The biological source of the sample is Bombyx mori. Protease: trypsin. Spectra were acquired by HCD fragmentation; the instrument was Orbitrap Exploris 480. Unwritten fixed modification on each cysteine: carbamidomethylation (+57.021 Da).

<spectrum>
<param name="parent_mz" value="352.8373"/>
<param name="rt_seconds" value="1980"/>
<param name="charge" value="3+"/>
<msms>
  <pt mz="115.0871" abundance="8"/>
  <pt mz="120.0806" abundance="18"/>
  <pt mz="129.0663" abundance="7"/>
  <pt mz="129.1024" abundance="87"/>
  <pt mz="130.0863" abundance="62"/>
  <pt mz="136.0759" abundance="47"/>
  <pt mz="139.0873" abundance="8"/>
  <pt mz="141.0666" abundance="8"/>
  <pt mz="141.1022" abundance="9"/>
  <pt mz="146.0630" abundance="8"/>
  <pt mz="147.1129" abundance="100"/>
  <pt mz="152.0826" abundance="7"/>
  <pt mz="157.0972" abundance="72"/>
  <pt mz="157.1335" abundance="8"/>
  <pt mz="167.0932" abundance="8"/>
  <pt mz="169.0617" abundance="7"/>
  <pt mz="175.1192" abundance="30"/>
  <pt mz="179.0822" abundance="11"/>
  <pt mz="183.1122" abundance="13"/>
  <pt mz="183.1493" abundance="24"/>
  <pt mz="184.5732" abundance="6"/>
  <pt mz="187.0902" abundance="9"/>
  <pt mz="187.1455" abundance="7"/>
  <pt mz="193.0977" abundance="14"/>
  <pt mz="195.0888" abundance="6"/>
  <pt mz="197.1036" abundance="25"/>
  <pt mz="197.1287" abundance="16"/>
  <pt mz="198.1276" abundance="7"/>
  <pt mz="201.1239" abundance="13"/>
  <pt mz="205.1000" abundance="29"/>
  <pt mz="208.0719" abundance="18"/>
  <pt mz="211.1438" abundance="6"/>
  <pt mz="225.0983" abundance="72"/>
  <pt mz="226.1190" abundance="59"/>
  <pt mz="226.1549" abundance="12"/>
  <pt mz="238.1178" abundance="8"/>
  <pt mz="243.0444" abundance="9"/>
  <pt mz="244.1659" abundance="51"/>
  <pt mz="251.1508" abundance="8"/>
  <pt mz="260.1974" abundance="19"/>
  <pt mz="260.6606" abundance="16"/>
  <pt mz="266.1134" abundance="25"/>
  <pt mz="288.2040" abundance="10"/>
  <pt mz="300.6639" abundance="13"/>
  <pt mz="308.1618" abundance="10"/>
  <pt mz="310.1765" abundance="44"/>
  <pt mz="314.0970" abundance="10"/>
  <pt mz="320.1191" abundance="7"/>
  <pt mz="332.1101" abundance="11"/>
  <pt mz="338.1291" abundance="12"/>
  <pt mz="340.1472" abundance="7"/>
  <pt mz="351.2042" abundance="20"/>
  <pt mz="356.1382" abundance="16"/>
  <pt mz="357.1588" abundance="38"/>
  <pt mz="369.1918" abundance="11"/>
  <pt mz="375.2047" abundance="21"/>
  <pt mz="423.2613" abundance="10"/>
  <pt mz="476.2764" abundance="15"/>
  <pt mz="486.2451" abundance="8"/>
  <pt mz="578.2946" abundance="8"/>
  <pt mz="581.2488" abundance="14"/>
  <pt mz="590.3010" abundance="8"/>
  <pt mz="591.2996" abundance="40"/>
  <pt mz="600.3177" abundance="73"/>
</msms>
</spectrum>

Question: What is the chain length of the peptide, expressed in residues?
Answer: Residue count: 9.

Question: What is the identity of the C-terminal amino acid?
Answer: Lysine [K].

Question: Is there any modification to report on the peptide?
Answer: None.

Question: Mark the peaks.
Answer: y1 147.1129, y2 244.1659, y3 375.2047, y5 600.3177, y5 2+ 300.6639, y6 2+ 369.1918, y1-H2O 129.1024, y1-NH3 130.0863, y2-H2O 226.1549, a2 205.1000, internal MSH-H2O 338.1291, internal MSH 356.1382, internal PQM 357.1588

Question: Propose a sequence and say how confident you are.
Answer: TMSHPQMPK - confident, 99%

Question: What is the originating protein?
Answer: T-complex protein 1 subunit epsilon (101743807, A0A8R1WPM8), residues 234 to 242.

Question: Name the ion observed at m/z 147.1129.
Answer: At m/z 147.1129: y1, corresponding to the last residue (K), charge 1+.

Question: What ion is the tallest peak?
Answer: Assignment for m/z 147.1129: y1, i.e. the last residue (K), charge 1+.